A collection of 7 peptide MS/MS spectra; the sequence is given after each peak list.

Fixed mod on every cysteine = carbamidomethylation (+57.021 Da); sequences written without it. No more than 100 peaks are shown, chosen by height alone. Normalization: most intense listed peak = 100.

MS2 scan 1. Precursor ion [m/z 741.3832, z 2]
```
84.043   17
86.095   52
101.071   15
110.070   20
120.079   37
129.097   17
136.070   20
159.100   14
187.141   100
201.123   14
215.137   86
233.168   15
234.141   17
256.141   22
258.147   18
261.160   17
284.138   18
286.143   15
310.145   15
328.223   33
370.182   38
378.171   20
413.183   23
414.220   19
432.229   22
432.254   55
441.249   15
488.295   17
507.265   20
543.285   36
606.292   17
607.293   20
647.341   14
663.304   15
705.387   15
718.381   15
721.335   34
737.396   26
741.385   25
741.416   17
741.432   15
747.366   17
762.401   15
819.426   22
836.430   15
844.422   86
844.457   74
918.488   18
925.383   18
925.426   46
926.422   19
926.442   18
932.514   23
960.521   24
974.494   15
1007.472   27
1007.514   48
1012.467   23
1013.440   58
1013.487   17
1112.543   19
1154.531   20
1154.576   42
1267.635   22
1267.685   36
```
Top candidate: TILFYPWEPTSK
Estimated confidence: 0.90
Elemental formula: C73H104N14O19 | Bond coverage: 7 of 11 | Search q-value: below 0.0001
Fragment annotation: 84.043 (imm E-H2O) | 86.095 (imm L/I) | 120.079 (imm F) | 187.141 (a2) | 215.137 (b2) | 234.141 (y2) | 328.223 (b3) | 413.183 (int. PWE) | 432.254 (y4) | 543.285 (y5-H2O) | 741.385 (precursor²⁺) | 747.366 (y6) | 844.422 (y7) | 1007.472 (y8) | 1154.531 (y9) | 1267.635 (y10)

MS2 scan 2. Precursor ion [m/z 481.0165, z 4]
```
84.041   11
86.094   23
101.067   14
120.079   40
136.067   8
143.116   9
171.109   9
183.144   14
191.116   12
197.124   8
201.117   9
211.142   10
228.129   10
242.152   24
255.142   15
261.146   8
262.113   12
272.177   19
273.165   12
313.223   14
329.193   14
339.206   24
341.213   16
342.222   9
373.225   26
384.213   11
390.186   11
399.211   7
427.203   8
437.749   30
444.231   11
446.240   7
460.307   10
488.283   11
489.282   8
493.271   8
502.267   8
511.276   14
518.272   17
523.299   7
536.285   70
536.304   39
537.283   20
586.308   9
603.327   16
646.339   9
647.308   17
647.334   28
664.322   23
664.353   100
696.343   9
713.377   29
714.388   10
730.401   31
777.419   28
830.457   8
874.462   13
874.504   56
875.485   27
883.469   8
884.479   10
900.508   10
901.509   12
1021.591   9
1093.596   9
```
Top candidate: LGAVFNQVAFPLQYTPR
Estimated confidence: 0.99
Elemental formula: C91H137N23O23 | Bond coverage: 11 of 16 | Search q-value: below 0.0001
Fragment annotation: 86.094 (imm L/I) | 120.079 (imm F) | 143.116 (a2) | 242.152 (b3) | 255.142 (y2-NH3) | 272.177 (y2) | 339.206 (int. PLQ) | 341.213 (b4) | 373.225 (y3) | 437.749 (y7²⁺) | 446.240 (int. QVAF) | 488.283 (b5) | 502.267 (y8-H2O²⁺) | 511.276 (y8²⁺) | 518.272 (y4-H2O) | 536.285 (y4) | 537.283 (y4 M+1) | 646.339 (y5-H2O) | 647.308 (y5-NH3) | 664.353 (y5) | 713.377 (b7-NH3) | 730.401 (b7) | 777.419 (y6) | 874.462 (y7) | 883.469 (b9-NH3) | 900.508 (b9) | 901.509 (b9 M+1)

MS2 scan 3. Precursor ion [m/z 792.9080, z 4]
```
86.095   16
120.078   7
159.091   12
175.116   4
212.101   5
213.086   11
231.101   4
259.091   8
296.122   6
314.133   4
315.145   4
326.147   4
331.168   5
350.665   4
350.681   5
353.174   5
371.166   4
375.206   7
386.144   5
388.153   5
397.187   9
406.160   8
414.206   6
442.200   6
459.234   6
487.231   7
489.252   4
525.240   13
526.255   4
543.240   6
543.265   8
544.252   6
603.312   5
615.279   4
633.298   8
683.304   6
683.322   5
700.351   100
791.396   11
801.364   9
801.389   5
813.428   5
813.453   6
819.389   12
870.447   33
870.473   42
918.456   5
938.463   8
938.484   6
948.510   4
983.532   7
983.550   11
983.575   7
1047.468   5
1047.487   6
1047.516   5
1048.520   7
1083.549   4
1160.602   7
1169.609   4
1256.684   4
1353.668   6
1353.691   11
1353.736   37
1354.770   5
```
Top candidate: EEFVQWVELLPDTQTPSWLGLPNNAER
Estimated confidence: 0.90
Elemental formula: C144H214N36O45 | Bond coverage: 14 of 26 | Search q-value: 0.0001
Fragment annotation: 86.095 (imm L/I) | 120.078 (imm F) | 159.091 (imm W) | 175.116 (y1) | 231.101 (a2) | 259.091 (b2) | 315.145 (int. QW) | 326.147 (int. PNN) | 375.206 (y3) | 388.153 (b3-H2O) | 397.187 (int. PNNA) | 406.160 (b3) | 487.231 (b4-H2O) | 489.252 (y4) | 543.240 (int. PDTQT) | 615.279 (b5-H2O) | 633.298 (b5) | 683.304 (y6-NH3) | 700.351 (y6) | 801.364 (b6-H2O) | 813.428 (y7) | 870.447 (y8) | 918.456 (b7) | 983.532 (y9) | 1047.487 (b8) | 1169.609 (y10) | 1353.668 (b11-NH3) | 1353.691 (y12)

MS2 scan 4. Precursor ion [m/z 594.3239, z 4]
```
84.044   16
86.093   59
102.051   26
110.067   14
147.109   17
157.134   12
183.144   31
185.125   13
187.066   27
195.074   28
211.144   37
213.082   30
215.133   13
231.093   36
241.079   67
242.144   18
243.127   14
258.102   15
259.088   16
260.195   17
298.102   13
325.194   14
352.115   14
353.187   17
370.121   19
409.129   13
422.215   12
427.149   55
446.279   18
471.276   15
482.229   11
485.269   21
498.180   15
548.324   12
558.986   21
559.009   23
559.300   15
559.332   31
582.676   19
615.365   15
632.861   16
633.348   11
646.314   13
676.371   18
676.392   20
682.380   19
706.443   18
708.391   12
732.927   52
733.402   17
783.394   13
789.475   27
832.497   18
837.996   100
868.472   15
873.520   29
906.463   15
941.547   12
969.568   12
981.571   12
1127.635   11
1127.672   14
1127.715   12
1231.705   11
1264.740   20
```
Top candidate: EEEGALAPLLSHGQVHFLWIK
Estimated confidence: 0.90
Elemental formula: C111H168N28O30 | Bond coverage: 10 of 20 | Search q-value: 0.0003
Fragment annotation: 84.044 (imm E-H2O) | 215.133 (y3-NH3²⁺) | 231.093 (a2) | 241.079 (b2-H2O) | 259.088 (b2) | 260.195 (y2) | 370.121 (b3-H2O) | 422.215 (int. HGQV) | 427.149 (b4-H2O) | 446.279 (y3) | 498.180 (b5-H2O) | 548.324 (int. PLLSH) | 558.986 (y14³⁺) | 582.676 (y15³⁺) | 632.861 (y10²⁺) | 676.371 (y11²⁺) | 706.443 (y5) | 732.927 (y12²⁺) | 837.996 (y14²⁺) | 1127.635 (y9)

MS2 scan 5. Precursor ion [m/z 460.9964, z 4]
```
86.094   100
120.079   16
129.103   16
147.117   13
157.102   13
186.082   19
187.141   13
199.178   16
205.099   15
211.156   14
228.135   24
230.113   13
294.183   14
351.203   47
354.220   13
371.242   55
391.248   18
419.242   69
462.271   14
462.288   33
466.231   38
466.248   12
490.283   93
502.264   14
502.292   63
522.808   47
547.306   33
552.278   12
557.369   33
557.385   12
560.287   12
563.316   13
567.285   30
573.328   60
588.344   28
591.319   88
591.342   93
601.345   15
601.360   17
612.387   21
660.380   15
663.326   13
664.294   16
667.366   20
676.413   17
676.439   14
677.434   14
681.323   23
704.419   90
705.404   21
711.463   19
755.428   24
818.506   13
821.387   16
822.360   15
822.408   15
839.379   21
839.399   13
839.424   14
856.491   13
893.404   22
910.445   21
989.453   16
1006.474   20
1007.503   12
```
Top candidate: RVYATILNAGTNTDGFK
Estimated confidence: 0.99
Elemental formula: C81H129N23O26 | Bond coverage: 11 of 16 | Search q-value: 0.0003
Fragment annotation: 86.094 (imm L/I) | 120.079 (b2-NH3²⁺) | 129.103 (y1-H2O) | 205.099 (int. GF) | 228.135 (int. LN) | 230.113 (int. AGT) | 294.183 (y2) | 351.203 (y3) | 391.248 (a3) | 419.242 (b3) | 462.288 (a4) | 466.231 (y4) | 490.283 (b4) | 560.287 (y11-H2O²⁺) | 567.285 (y5) | 573.328 (b5-H2O) | 591.319 (b5) | 664.294 (y6-NH3) | 676.413 (a6) | 681.323 (y6) | 704.419 (b6) | 821.387 (y8-H2O) | 822.360 (y8-NH3) | 839.399 (y8) | 839.424 (b16-NH3²⁺) | 893.404 (y9-NH3) | 910.445 (y9) | 1006.474 (y10-H2O)

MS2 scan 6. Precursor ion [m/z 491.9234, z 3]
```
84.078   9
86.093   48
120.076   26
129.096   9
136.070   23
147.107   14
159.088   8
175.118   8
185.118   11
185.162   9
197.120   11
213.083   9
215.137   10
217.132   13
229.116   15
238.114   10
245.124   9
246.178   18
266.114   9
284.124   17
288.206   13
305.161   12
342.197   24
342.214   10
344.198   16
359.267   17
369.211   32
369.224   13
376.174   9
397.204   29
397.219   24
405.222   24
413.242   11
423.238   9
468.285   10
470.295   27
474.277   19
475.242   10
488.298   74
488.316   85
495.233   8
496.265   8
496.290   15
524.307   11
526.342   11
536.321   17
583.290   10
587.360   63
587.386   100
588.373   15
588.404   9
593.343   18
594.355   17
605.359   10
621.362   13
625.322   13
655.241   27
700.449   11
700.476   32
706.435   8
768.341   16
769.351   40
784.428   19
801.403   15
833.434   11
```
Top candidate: CIHEDLLGLTFR
Estimated confidence: 0.90
Elemental formula: C65H104N18O19S | Bond coverage: 6 of 11 | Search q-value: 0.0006
Fragment annotation: 175.118 (y1) | 305.161 (y2-NH3) | 405.222 (y3-H2O) | 423.238 (y3) | 536.321 (y4) | 593.343 (y5) | 655.241 (b5) | 706.435 (y6) | 768.341 (b6)

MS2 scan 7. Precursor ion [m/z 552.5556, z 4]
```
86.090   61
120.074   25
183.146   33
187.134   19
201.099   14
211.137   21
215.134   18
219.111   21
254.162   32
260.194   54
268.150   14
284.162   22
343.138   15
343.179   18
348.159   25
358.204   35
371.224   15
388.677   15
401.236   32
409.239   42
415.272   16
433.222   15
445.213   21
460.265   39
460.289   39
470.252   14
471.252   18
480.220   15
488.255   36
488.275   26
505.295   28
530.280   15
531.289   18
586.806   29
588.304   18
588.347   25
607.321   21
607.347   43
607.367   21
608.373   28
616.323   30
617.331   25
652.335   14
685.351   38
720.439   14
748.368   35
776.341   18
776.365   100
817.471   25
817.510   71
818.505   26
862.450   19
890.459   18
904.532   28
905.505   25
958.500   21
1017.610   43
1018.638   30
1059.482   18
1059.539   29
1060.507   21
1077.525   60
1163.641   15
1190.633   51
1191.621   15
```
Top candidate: RPFSQCLSTIISPLFAELK
Estimated confidence: 0.99
Elemental formula: C101H163N25O28S | Bond coverage: 14 of 18 | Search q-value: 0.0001
Fragment annotation: 254.162 (b2) | 260.194 (y2) | 371.224 (y3-H2O) | 388.677 (b6²⁺) | 401.236 (b3) | 409.239 (y7²⁺) | 445.213 (b7²⁺) | 460.265 (y4) | 470.252 (b4-H2O) | 480.220 (b8-NH3²⁺) | 488.255 (b4) | 586.806 (b10-H2O²⁺) | 607.347 (y5) | 607.367 (y11-H2O²⁺) | 616.323 (b5) | 652.335 (b11²⁺) | 720.439 (y6) | 776.341 (b6) | 817.471 (y7) | 1017.610 (y9) | 1059.482 (b9-H2O) | 1060.507 (b9-NH3) | 1077.525 (b9)

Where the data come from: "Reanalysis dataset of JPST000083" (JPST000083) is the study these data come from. Biological source: Homo sapiens. Deep proteome profiling of a human induced pluripotent stem cell line by single-shot LC-MS/MS on a two-meter monolithic silica C18 capillary column without prefractionation. there are no experimental groups. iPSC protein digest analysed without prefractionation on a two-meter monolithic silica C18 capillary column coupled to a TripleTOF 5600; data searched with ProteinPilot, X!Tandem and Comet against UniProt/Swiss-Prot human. The sample was digested using trypsin. Instrument for these spectra: TripleTOF 5600.